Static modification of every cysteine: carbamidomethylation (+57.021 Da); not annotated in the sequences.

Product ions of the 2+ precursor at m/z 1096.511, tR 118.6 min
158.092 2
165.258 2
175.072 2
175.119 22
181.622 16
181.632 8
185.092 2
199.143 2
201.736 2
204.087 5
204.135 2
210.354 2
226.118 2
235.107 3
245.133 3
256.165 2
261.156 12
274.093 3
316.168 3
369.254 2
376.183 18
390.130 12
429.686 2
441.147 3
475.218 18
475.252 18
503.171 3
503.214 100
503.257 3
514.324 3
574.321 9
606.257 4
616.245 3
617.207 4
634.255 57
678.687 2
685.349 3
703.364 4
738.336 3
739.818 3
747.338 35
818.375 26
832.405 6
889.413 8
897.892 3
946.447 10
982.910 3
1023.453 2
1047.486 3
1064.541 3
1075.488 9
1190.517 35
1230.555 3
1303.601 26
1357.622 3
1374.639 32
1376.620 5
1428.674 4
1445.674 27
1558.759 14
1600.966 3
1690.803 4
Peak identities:
204.135  y2 +GK
261.156  y3 +G
376.183  y4 +D
475.252  y5 +V
574.321  y6 +V
703.364  y7 +E
832.405  y8 +E
946.447  y9 +N
1075.488  y10 +E
1190.517  y11 +D
1303.601  y12 +L
1374.639  y13 +A
1445.674  y14 +A
1558.759  y15 +L
390.130  b3 +[Gln->pyro-Glu]-QDY
503.214  b4 +L
634.255  b5 +M
747.338  b6 +L
818.375  b7 +A
889.413  b8 +A
685.349  y7-H2O
1357.622  y13-NH3
616.245  b5-H2O
475.218  a4
606.257  a5
199.143  VV internal
245.133  LM internal
256.165  LAA internal
316.168  MLA internal
Plausible peptides:
* [Gln->pyro-Glu]-QDYLMLAALDENEEVVDGGK [very high]
PTMs: cyclisation to pyroglutamate on the N-terminus; Monoisotopic mass: 2190.9991 Da; Bonds covered: 16 of 19; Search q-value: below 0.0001; Protein match: CCAAT/enhancer-binding protein zeta (Cebpz, G3HX93); Position in protein: 53-72; Organism: Cricetulus griseus; Neutral mass: 2191.007 Da

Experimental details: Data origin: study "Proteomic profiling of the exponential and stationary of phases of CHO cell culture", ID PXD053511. The sample originates from Cricetulus griseus. Conditions of this sample: strain: CHO-K1GS (non-antibody producing); material: cell pellet; medium: CD FortiCHO with 4 mM L-glutamine; treatment: cycloheximide before harvest; dose: 100 µg/ml for 5 min; time: 96 h (exponential phase). The proteins had been digested by trypsin. Spectra were acquired by HCD fragmentation; the instrument was Orbitrap Eclipse.